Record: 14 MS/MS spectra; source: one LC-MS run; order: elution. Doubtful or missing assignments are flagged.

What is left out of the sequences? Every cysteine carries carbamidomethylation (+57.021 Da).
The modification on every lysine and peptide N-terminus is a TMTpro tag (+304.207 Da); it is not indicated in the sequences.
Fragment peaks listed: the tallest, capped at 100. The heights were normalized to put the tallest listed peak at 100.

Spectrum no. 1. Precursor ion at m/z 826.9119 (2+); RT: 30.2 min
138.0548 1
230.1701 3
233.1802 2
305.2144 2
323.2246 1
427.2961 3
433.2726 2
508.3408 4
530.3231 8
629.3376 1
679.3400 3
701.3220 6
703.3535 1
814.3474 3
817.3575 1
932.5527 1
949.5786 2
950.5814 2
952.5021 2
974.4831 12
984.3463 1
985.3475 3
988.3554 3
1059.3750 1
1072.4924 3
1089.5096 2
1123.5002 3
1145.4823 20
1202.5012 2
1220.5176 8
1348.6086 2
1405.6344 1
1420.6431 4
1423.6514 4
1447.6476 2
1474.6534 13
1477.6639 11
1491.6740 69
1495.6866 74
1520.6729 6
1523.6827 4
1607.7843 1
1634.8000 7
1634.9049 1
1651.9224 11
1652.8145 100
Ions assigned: 1652.8145 -> prec | 1145.4823 -> b7 | 701.3220 -> b3 | 508.3408 -> y2 | 1072.4924 -> y7-NH3 | 952.5021 -> y6 | 305.2144 -> cleaved tag | 433.2726 -> b1 | 1089.5096 -> y7 | 1202.5012 -> b8
Ranked matches:
1. QMDTNNDGK plus a sodium ion in place of a proton (+21.982 Da), site not determined, 40%
Neutral mass: 1651.809 Da

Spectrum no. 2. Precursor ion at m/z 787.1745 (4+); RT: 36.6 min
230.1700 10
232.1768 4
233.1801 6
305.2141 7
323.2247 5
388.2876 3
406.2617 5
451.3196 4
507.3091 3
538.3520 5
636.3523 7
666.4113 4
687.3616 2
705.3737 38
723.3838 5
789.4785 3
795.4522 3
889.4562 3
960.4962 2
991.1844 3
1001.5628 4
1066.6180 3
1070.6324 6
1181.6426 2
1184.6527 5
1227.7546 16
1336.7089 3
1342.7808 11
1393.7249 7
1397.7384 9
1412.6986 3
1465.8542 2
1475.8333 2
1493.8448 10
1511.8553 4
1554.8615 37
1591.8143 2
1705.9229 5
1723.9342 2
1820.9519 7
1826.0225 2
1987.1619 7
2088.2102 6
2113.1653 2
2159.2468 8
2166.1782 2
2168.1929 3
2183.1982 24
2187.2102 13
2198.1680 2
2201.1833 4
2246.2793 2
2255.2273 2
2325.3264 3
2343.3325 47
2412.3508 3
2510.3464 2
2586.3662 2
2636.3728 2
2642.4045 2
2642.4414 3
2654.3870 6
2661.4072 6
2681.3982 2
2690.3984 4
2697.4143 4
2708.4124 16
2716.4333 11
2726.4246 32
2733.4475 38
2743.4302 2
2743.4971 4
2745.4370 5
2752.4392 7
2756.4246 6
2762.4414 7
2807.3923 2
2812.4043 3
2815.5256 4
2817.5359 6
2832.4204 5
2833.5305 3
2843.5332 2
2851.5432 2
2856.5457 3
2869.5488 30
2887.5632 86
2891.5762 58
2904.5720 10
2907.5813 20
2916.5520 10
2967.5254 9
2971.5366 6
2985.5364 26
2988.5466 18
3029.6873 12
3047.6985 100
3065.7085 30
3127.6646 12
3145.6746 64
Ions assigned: 3145.6746 -> prec | 2343.3325 -> y13 | 705.3737 -> b4-H3PO4 | 1554.8615 -> y8 | 1227.7546 -> y5 | 1342.7808 -> y6 | 1493.8448 -> b9-H3PO4 | 2159.2468 -> y11 | 1987.1619 -> y9 | 305.2141 -> cleaved tag | 1820.9519 -> b12-H3PO4 | 636.3523 -> b3 | 2088.2102 -> y10 | 538.3520 -> y2 | 406.2617 -> b1 | 1705.9229 -> b11-H3PO4 | 451.3196 -> y1 | 666.4113 -> y3 | 889.4562 -> b6-H3PO4 | 2412.3508 -> y14-H3PO4 | 795.4522 -> y4 | 2325.3264 -> y13-H2O | 789.4785 -> internal-PSATK | 507.3091 -> b2 | 2642.4414 -> y16-H3PO4 | 1591.8143 -> b9 | 2510.3464 -> y14 | 2246.2793 -> y12 | 960.4962 -> b7-H3PO4
Ranked matches:
1. TTES[Phospho]PSATKPDDKEQSK, 50%
2. TTESPS[Phospho]ATKPDDKEQSK, 45%
Source protein: Microtubule-associated protein 6 (Map6, Q63560); Protein positions: 587-603; Taxon: Rattus norvegicus; Neutral mass: 3144.669 Da

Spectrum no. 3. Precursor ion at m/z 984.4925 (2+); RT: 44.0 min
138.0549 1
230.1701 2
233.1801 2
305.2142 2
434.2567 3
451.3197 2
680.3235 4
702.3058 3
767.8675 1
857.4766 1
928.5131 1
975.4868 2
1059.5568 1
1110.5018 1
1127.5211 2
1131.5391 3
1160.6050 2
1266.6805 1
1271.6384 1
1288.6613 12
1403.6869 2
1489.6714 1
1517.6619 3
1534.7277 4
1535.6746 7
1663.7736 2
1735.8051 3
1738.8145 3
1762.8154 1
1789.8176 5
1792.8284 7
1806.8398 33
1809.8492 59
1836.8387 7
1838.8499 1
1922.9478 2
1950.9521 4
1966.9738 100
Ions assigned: no ion series assigned
Ranked matches: none found
Neutral mass: 1966.970 Da

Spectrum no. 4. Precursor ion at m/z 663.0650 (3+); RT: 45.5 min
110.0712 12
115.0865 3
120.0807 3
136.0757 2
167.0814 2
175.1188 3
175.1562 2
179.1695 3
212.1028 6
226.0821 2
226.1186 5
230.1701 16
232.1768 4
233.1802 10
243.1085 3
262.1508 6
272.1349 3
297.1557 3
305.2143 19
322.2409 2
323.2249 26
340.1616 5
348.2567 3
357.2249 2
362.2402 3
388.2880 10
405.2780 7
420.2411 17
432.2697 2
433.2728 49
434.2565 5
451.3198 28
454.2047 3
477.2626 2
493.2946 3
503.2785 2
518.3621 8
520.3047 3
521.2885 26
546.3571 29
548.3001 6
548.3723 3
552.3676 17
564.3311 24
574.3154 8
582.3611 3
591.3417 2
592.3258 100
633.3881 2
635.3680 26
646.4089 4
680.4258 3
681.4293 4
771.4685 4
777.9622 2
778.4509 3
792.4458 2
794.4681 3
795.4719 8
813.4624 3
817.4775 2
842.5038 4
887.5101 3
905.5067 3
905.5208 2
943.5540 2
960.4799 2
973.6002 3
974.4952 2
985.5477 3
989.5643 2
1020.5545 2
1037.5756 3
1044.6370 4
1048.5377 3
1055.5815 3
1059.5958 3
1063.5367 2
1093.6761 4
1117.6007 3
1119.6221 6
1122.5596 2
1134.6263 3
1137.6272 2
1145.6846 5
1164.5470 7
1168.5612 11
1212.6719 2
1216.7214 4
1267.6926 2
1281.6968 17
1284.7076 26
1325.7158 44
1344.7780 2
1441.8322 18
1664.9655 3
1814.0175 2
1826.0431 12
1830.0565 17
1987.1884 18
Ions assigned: 433.2728 -> b1 | 546.3571 -> b2 | 451.3198 -> y1 | 305.2143 -> cleaved tag | 1987.1884 -> prec | 1441.8322 -> y9 | 518.3621 -> a2 | 405.2780 -> a1 | 777.9622 -> y10²⁺
Ranked matches:
1. QLQLTRDILEK and a sodium ion in place of a proton (+21.982 Da), position not fixed by the fragments, 90%
Neutral mass: 1986.173 Da

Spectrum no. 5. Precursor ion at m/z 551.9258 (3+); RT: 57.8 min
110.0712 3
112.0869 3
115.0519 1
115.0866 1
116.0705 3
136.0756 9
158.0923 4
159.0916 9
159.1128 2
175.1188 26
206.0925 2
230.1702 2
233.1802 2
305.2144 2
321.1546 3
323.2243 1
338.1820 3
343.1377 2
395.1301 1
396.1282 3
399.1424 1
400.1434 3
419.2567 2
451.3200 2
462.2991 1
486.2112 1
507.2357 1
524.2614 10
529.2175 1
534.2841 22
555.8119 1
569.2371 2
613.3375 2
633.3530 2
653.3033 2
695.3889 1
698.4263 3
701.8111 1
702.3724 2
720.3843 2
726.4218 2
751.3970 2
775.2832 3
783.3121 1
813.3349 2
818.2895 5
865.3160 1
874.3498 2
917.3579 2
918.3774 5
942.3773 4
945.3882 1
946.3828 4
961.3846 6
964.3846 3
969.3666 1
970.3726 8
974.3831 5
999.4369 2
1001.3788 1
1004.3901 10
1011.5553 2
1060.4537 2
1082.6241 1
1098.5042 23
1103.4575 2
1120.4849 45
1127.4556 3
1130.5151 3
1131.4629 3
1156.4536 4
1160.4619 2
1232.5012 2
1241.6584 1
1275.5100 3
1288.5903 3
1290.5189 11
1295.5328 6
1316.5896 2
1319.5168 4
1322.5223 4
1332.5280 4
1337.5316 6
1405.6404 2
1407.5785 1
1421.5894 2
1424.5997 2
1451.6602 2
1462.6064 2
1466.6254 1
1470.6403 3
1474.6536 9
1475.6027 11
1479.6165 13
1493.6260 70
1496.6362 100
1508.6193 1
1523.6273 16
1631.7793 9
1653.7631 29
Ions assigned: no ion series assigned
Ranked matches: none found
Neutral mass: 1652.756 Da

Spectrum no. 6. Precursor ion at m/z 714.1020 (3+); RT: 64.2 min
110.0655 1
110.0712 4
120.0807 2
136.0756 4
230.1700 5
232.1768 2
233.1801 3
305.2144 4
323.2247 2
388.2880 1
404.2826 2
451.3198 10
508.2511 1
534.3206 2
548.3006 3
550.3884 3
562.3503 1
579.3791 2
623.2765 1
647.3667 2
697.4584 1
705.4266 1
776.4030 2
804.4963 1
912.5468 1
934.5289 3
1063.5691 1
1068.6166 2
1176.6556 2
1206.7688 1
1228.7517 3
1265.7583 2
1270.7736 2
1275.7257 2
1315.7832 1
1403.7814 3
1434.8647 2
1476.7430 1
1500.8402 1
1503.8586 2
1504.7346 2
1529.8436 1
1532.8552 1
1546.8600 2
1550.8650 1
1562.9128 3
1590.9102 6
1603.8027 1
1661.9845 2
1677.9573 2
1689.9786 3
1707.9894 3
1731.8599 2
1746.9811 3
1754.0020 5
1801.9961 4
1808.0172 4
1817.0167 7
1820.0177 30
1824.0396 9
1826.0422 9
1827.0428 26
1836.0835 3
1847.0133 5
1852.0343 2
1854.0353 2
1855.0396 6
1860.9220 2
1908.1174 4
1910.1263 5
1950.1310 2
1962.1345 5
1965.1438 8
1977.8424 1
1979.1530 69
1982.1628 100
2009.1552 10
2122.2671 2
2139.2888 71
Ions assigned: 451.3198 -> y1 | 1590.9102 -> b8 | 305.2144 -> cleaved tag | 1403.7814 -> y9 | 1228.7517 -> b5 | 1562.9128 -> a8 | 550.3884 -> y2 | 1689.9786 -> b9 | 1661.9845 -> a9 | 1176.6556 -> y7 | 120.0807 -> immonium F | 1275.7257 -> y8 | 1315.7832 -> b6 | 912.5468 -> y5 | 1063.5691 -> y6
Ranked matches:
1. KQVLESFQVK with a sodium ion in place of a proton (+21.982 Da); the site is not settled, 40%
Neutral mass: 2139.284 Da

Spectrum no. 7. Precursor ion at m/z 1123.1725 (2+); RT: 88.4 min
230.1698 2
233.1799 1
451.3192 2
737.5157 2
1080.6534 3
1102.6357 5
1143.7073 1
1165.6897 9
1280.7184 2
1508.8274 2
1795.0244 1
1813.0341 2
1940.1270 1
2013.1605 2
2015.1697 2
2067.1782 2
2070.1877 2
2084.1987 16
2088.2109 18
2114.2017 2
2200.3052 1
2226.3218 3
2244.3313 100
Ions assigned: 1102.6357 -> b4 | 1508.8274 -> y10 | 1280.7184 -> y8 | 451.3192 -> y1 | 737.5157 -> b1 | 1795.0244 -> b10 | 1143.7073 -> y7
Ranked matches:
1. KVEDLFLTFAK with a sodium ion in place of a proton (+21.982 Da); the site is not settled, 40%
Neutral mass: 2244.330 Da

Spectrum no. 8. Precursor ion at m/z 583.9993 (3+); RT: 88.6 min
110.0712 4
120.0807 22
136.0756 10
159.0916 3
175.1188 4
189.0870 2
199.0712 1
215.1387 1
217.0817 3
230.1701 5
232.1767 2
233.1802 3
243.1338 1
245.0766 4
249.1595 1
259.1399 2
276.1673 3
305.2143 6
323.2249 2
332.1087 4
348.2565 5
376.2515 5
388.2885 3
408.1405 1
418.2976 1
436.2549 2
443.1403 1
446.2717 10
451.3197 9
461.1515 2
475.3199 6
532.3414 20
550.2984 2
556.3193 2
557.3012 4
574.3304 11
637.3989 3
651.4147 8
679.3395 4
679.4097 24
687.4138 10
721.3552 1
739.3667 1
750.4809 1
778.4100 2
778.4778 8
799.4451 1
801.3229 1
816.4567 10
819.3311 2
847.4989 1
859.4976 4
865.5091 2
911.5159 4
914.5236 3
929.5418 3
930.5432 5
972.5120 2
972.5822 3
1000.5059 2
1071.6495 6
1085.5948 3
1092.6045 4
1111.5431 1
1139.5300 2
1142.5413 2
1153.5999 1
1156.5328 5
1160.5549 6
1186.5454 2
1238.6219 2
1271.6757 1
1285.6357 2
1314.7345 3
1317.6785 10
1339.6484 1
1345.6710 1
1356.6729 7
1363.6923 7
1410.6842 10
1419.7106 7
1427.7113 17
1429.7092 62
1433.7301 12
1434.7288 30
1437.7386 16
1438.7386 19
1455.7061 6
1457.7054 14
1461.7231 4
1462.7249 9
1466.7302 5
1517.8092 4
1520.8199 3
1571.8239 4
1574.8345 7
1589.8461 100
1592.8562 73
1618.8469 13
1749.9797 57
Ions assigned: no ion series assigned
Ranked matches: no reliable match
Neutral mass: 1748.976 Da

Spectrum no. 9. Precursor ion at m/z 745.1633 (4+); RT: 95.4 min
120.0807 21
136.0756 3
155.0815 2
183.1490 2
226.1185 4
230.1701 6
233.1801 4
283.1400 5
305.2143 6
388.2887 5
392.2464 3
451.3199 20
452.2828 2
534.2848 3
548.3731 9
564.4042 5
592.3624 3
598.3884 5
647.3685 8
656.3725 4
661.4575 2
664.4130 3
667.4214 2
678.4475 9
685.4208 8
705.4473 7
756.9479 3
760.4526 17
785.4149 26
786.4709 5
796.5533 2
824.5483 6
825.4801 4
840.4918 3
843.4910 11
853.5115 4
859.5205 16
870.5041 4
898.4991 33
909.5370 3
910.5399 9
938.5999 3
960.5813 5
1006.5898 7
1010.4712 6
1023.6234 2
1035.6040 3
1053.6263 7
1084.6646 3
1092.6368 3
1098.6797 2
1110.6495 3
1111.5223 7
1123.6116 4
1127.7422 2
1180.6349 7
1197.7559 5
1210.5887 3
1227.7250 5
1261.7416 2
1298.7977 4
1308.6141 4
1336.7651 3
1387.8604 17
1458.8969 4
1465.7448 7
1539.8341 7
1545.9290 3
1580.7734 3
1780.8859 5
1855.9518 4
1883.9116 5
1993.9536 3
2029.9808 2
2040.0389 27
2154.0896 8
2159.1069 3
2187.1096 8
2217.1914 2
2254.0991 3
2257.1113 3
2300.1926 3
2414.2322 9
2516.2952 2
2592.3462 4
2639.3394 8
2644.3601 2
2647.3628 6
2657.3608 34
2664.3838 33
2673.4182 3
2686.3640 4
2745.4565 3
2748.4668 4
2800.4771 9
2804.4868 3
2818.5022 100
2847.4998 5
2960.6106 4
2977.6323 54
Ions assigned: 2977.6323 -> prec | 2040.0389 -> b12 | 120.0807 -> immonium F | 451.3199 -> y1 | 2414.2322 -> b15 | 678.4475 -> y3 | 2154.0896 -> y15 | 2187.1096 -> b13 | 1465.7448 -> y9 | 824.5483 -> b2 | 305.2143 -> cleaved tag | 1197.7559 -> b5 | 564.4042 -> y2 | 1780.8859 -> y12 | 1298.7977 -> b6 | 1084.6646 -> b4 | 2159.1069 -> a13 | 938.5999 -> y5 | 756.9479 -> b8²⁺ | 2300.1926 -> b14 | 1580.7734 -> y10 | 392.2464 -> b1 | 136.0756 -> immonium Y | 796.5533 -> a2
Ranked matches:
1. SKPYLTVDQMMDFINLK with a sodium ion in place of a proton (+21.982 Da); the site is not settled, 90%
Source protein: 1-phosphatidylinositol 4,5-bisphosphate phosphodiesterase beta-1 (Plcb1, P10687); Protein positions: 236-252; Taxon: Rattus norvegicus; Neutral mass: 2976.624 Da

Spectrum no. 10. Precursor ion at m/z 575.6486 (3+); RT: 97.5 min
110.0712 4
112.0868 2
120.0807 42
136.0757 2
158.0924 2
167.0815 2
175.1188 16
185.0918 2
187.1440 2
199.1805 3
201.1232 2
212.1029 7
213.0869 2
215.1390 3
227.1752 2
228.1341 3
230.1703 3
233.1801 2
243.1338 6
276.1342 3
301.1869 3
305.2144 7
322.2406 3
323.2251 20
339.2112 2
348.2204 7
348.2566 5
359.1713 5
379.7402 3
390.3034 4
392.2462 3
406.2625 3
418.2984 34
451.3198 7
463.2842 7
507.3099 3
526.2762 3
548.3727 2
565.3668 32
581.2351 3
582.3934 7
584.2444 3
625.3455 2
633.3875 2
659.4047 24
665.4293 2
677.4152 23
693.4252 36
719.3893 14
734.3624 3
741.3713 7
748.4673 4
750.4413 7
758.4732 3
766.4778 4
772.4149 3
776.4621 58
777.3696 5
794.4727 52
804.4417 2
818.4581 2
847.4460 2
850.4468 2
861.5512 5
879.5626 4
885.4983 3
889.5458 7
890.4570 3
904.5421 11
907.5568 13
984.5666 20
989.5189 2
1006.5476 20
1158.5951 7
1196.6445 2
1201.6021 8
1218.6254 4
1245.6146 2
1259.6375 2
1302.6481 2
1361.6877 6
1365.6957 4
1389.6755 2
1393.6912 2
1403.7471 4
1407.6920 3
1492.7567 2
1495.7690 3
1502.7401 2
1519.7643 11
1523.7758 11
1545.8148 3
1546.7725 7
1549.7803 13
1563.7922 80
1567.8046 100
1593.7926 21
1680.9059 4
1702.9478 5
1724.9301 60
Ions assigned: 1724.9301 -> prec | 120.0807 -> immonium F | 984.5666 -> y8 | 175.1188 -> y1 | 1201.6021 -> y10-NH3 | 305.2144 -> cleaved tag | 741.3713 -> b4 | 1218.6254 -> y10 | 1403.7471 -> b10 | 507.3099 -> b2 | 885.4983 -> y7 | 772.4149 -> y6 | 406.2625 -> b1 | 526.2762 -> y4 | 158.0924 -> y1-NH3 | 1302.6481 -> y11-NH3 | 112.0868 -> immonium R-NH3 | 625.3455 -> y5
Ranked matches:
1. TTPDVIFVFGFR with a sodium ion in place of a proton (+21.982 Da); the site is not settled, 40%
Neutral mass: 1723.924 Da

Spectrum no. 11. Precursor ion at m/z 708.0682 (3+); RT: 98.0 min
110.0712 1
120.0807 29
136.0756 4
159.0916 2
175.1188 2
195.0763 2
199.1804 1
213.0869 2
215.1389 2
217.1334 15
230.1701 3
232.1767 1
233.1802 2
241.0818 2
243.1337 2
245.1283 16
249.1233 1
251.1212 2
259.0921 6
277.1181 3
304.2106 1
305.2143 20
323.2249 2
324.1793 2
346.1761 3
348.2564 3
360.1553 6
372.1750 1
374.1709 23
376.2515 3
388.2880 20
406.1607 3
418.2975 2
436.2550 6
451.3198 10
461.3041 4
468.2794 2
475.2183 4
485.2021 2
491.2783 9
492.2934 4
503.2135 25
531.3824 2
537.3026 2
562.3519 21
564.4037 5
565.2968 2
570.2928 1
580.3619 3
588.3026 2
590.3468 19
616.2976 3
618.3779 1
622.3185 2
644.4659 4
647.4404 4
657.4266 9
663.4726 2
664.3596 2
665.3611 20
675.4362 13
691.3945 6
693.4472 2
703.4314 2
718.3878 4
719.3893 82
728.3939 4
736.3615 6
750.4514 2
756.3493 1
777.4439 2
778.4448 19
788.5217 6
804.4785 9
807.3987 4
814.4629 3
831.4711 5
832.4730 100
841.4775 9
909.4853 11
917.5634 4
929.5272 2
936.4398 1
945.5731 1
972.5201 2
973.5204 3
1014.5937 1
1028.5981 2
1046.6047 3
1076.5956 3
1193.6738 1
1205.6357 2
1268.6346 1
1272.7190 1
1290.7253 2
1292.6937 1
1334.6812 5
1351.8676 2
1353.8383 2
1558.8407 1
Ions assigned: no ion series assigned
Ranked matches: no confident match
Neutral mass: 2121.183 Da

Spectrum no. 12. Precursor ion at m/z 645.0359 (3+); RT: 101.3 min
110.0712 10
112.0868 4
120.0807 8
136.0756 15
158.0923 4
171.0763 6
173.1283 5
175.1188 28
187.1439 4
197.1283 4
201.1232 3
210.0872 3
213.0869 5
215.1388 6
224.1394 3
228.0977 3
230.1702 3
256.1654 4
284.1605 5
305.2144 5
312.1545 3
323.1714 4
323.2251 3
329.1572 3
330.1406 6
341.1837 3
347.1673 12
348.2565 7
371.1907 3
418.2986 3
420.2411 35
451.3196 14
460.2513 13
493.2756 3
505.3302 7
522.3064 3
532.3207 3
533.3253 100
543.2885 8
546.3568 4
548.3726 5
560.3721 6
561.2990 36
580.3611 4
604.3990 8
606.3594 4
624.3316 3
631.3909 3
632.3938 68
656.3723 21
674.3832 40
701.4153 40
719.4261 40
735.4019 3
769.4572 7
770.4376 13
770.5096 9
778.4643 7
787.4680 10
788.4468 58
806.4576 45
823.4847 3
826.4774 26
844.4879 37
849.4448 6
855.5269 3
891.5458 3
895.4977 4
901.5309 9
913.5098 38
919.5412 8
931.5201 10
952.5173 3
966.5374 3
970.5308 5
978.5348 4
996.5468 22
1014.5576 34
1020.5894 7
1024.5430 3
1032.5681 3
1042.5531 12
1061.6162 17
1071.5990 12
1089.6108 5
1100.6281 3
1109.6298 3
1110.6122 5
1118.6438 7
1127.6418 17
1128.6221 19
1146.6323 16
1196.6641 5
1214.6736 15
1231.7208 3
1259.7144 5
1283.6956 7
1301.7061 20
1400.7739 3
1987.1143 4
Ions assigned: 533.3253 -> b2 | 632.3938 -> b3 | 788.4468 -> b5-H2O | 806.4576 -> b5 | 719.4261 -> b4 | 701.4153 -> b4-H2O | 674.3832 -> y6 | 913.5098 -> y9 | 844.4879 -> y8 | 561.2990 -> y5 | 420.2411 -> b1 | 1014.5576 -> y10 | 175.1188 -> y1 | 826.4774 -> y8-H2O | 996.5468 -> y10-H2O | 656.3723 -> y6-H2O | 1301.7061 -> y13 | 1128.6221 -> b9-H2O | 1061.6162 -> a8 | 1127.6418 -> y11 | 1146.6323 -> b9 | 1214.6736 -> y12 | 460.2513 -> y4 | 770.4376 -> y7-NH3 | 347.1673 -> y3 | 1071.5990 -> b8-H2O | 787.4680 -> y7 | 901.5309 -> b6-H2O | 919.5412 -> b6 | 543.2885 -> y5-H2O | 604.3990 -> a3 | 769.4572 -> y7-H2O | 1283.6956 -> y13-H2O | 505.3302 -> a2 | 778.4643 -> a5 | 1118.6438 -> a9 | 1020.5894 -> b7 | 330.1406 -> y3-NH3 | 171.0763 -> internal-TS[Dehydrated] | 215.1388 -> internal-LT | 173.1283 -> internal-SL-CO | 284.1605 -> internal-LTS[Dehydrated] | 305.2144 -> cleaved tag | 1259.7144 -> b10 | 1089.6108 -> b8 | 1110.6122 -> y11-NH3 | 1196.6641 -> y12-H2O | 197.1283 -> internal-LT-H2O | 158.0923 -> y1-NH3 | 112.0868 -> immonium R-NH3 | 187.1439 -> internal-LT-CO | 895.4977 -> y9-H2O | 891.5458 -> a6 | 1109.6298 -> y11-H2O | 341.1837 -> internal-LTS[Dehydrated]G | 201.1232 -> internal-SL | 228.0977 -> internal-TS[Dehydrated]G | 329.1572 -> y3-H2O | 371.1907 -> internal-SLTS[Dehydrated] | 210.0872 -> internal-TS[Dehydrated]G-H2O | 1231.7208 -> a10 | 1400.7739 -> y14
Ranked matches:
1. DLVSSLTS[Dehydrated]GLLTIGDR, 90%
Bonds covered: 14 of 15; Source protein: ATP-citrate synthase (Acly, P16638); Protein positions: 918-933; Taxon: Rattus norvegicus; Neutral mass: 1932.086 Da

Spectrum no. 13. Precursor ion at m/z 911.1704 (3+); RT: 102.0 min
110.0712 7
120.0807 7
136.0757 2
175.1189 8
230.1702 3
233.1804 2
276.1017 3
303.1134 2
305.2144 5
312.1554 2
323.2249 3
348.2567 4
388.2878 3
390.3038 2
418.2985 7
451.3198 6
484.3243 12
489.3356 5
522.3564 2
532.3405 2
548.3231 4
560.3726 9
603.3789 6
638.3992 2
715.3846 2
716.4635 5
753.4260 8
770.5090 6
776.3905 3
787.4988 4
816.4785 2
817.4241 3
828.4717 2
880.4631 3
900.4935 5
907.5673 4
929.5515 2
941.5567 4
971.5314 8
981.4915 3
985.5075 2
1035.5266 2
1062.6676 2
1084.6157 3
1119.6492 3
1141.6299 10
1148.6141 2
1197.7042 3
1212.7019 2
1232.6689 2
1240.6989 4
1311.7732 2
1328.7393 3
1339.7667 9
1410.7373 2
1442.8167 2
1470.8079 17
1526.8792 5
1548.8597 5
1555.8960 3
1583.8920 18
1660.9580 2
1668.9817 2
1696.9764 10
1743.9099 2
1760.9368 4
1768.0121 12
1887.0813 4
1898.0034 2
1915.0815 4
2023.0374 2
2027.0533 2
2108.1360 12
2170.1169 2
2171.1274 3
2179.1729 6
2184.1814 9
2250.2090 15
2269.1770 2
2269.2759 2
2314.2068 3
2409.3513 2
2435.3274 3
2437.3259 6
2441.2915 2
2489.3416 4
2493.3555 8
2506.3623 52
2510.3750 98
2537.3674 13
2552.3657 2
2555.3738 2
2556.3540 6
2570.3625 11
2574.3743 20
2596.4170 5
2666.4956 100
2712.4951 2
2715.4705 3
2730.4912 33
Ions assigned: 1583.8920 -> b12 | 1470.8079 -> b11 | 2250.2090 -> y21-CH4SO | 1768.0121 -> b14 | 484.3243 -> y4-CH4SO | 2108.1360 -> y19-CH4SO | 1141.6299 -> b8 | 1696.9764 -> b13 | 2184.1814 -> b18 | 560.3726 -> b3 | 1339.7667 -> b10 | 971.5314 -> y9-CH4SO | 175.1189 -> y1 | 753.4260 -> y7-CH4SO | 418.2985 -> b1 | 110.0712 -> immonium H | 120.0807 -> immonium F | 770.5090 -> b5 | 2179.1729 -> y20-CH4SO | 489.3356 -> b2 | 1526.8792 -> y14-CH4SO | 305.2144 -> cleaved tag | 900.4935 -> y8-CH4SO | 1760.9368 -> y16-CH4SO | 548.3231 -> y4 | 1887.0813 -> a15 | 907.5673 -> b6 | 1240.6989 -> b9 | 1915.0815 -> b15 | 1084.6157 -> y10-CH4SO | 2314.2068 -> y21 | 817.4241 -> y7 | 1555.8960 -> a12 | 1328.7393 -> y12-CH4SO | 1197.7042 -> y11-CH4SO | 390.3038 -> a1 | 1035.5266 -> y9 | 1442.8167 -> a11 | 1311.7732 -> a10 | 1148.6141 -> y10 | 1668.9817 -> a13 | 1898.0034 -> y17-CH4SO | 1212.7019 -> a9
Ranked matches:
1. LAAPIHPDVVMLIAFPGDILM[Oxidation]R with a sodium ion in place of a proton (+21.982 Da) (unlocalised), 90%
Neutral mass: 2730.489 Da

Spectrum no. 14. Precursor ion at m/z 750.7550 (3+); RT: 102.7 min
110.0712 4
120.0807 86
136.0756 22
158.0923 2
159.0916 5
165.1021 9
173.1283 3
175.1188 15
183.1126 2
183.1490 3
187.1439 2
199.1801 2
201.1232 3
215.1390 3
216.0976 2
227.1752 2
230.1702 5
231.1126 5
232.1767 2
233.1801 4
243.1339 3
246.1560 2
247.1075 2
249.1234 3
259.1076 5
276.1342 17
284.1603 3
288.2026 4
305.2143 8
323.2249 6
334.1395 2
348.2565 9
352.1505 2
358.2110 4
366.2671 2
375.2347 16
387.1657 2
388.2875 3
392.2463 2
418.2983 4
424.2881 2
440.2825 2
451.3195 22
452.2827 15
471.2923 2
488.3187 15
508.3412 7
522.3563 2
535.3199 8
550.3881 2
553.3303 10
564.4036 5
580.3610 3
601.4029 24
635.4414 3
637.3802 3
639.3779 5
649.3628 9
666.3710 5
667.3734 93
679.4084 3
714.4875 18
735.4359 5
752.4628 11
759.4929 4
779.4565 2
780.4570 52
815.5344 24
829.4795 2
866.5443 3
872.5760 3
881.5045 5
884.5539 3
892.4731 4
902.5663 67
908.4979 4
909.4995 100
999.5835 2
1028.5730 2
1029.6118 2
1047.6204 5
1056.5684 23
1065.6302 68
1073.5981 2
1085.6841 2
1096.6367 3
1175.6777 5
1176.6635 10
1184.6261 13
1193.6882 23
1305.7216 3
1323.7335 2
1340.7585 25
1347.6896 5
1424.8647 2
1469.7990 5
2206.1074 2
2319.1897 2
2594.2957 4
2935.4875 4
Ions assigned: 909.4995 -> b5 | 667.3734 -> b3 | 120.0807 -> immonium F | 1065.6302 -> y9 | 902.5663 -> y8 | 780.4570 -> b4 | 1340.7585 -> y11 | 815.5344 -> y7 | 601.4029 -> y5 | 1056.5684 -> b6 | 1193.6882 -> y10 | 136.0756 -> immonium Y | 714.4875 -> y6 | 276.1342 -> internal-FQ | 375.2347 -> y3 | 452.2827 -> b1 | 488.3187 -> y4 | 175.1188 -> y1 | 1184.6261 -> b7 | 752.4628 -> a4 | 1176.6635 -> y10-NH3 | 553.3303 -> b2 | 649.3628 -> b3-H2O | 535.3199 -> b2-H2O | 305.2143 -> cleaved tag | 881.5045 -> a5 | 1469.7990 -> y12 | 1175.6777 -> y10-H2O | 639.3779 -> a3 | 1047.6204 -> y9-H2O | 1347.6896 -> b8 | 358.2110 -> y3-NH3 | 288.2026 -> y2 | 892.4731 -> b5-NH3 | 215.1390 -> internal-TL | 201.1232 -> internal-LS | 173.1283 -> internal-LS-CO | 884.5539 -> y8-H2O | 243.1339 -> internal-IE | 352.1505 -> internal-YST | 1323.7335 -> y11-NH3 | 187.1439 -> internal-TL-CO | 424.2881 -> a1 | 1028.5730 -> a6 | 334.1395 -> internal-YST-H2O | 227.1752 -> internal-LL | 158.0923 -> y1-NH3 | 216.0976 -> internal-TN | 199.1801 -> internal-LL-CO | 183.1126 -> internal-LS-H2O | 471.2923 -> y4-NH3
Ranked matches:
1. FTNIEFQYSTLLLSIR isolated at M+1, 99%
Bonds covered: 15 of 15; Source protein: Teneurin-2 (Tenm2, Q9R1K2); Protein positions: 2665-2680; Taxon: Rattus norvegicus; Neutral mass: 2249.243 Da (M+1 peak)

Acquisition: The sample derives from Rattus norvegicus. Sample details: material: hippocampus; time: aged (70 weeks old at start); tmt mix: ethanol gavage and water gavage rats; fraction: 19. Proteolytic enzyme: trypsin. MS/MS acquired on Q Exactive HF.